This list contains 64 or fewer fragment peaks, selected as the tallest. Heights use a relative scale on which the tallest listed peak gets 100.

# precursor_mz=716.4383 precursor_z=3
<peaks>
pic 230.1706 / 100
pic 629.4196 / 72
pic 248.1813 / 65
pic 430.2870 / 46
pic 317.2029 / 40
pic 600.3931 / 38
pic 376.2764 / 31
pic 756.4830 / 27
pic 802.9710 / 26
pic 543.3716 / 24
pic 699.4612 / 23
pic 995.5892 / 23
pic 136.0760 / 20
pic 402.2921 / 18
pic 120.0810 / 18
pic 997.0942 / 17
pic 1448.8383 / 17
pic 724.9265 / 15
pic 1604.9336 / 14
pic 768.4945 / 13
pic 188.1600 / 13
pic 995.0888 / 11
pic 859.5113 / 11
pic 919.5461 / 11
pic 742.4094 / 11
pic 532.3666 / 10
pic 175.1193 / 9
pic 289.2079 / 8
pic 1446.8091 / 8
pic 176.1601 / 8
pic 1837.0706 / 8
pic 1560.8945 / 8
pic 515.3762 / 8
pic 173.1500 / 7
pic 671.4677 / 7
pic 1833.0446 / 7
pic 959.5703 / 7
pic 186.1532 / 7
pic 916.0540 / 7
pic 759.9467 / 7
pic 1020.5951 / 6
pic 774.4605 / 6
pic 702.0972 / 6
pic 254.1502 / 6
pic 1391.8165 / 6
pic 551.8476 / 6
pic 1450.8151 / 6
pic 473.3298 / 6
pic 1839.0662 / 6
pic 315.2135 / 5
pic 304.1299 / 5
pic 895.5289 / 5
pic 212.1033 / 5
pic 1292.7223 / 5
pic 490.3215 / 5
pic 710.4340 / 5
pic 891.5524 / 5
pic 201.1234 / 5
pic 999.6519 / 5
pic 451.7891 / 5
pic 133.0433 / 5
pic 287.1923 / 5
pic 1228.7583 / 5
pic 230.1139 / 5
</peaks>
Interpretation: [TMT6plex]-SLIGVGYTQTLRPGVK[TMT6plex] 0.99
Modified residues: a TMT 6/10/11-plex tag on the N-terminus and a TMT 6/10/11-plex tag on K16
Elemental formula: C92[13C]8H169N23[15N]2O26
Calculated monoisotopic mass: 2146.2880 Da
Error: +2.4 ppm
Share of listed intensity explained: 69%
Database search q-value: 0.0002
Protein match: Non-selective voltage-gated ion channel VDAC2 (Vdac2, Q60930)
Residues: 253-268
Species: Mus musculus
Order not fixed by the main ion series: T10-R12, G14-V15
Fragment matches: imm(Y) at 136.0760 | internal-TQ-H2O at 212.1033 | internal-TQ at 230.1139 | tag ion at 230.1706 | internal-PGV at 254.1502 | a_1 at 289.2079 | y_4²⁺ at 315.2135 | b_1 at 317.2029 | y_1 at 376.2764 | a_2 at 402.2921 | b_2 at 430.2870 | a_3 at 515.3762 | y_3 at 532.3666 | b_3 at 543.3716 | b_4 at 600.3931 | y_4 at 629.4196 | a_5 at 671.4677 | b_5 at 699.4612 | precursor-H2O³⁺ at 710.4340 | y_11²⁺ at 724.9265 | b_6 at 756.4830 | b_12²⁺ at 759.9467 | y_5-NH3 at 768.4945 | y_12²⁺ at 774.4605 | y_13²⁺ at 802.9710 | y_14²⁺ at 859.5113 | a_7 at 891.5524 | y_15²⁺ at 916.0540 | b_7 at 919.5461 | y_7 at 999.6519 | b_8 at 1020.5951 | y_9 at 1228.7583 | y_10 at 1391.8165 | y_11 at 1448.8383 | y_13 at 1604.9336

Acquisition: The sample is from Mus musculus. Experimental condition: material: spinal cord, Triton X-100 insoluble fraction; extract: 0.5% Triton X-100 insoluble fraction. enzyme=trypsin. MS/MS acquired on Orbitrap Fusion Lumos.